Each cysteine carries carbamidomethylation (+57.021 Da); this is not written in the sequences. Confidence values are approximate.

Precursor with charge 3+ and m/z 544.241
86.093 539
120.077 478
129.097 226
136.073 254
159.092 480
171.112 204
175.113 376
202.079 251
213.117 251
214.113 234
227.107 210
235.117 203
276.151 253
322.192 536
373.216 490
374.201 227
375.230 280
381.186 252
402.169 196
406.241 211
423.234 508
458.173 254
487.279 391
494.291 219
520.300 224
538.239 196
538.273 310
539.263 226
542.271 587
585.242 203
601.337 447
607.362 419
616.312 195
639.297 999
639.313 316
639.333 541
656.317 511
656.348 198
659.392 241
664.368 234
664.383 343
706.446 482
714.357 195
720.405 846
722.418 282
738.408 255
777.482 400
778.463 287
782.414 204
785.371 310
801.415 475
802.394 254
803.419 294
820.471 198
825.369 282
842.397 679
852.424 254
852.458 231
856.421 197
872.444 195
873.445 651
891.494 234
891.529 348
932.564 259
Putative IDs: {"NSWGTGWGENGYFR": "90%"}
PTMs: none
Elemental formula: C74H95N21O22
Explained intensity: 20%
Cleavages seen: 5 of 13
From protein: Dipeptidyl peptidase 1 (CTSC, P53634)
Protein positions: 427-440
Organism: Homo sapiens
Neutral mass: 1629.701 Da
Peaks accounted for:
  136.073 Imm-Y
  159.092 Imm-W
  202.079 b2
  322.192 y2
  538.239 precursor-H2O+++
  542.271 y4
  585.242 b6-H2O
  639.297 y5-NH3
  656.317 y5
  785.371 y6

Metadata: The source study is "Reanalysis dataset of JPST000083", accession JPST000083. The sample material stems from Homo sapiens. Experimental condition: strain: 414C2 induced pluripotent stem cell line; material: cells. The sample was digested using trypsin. Data acquired on TripleTOF 5600.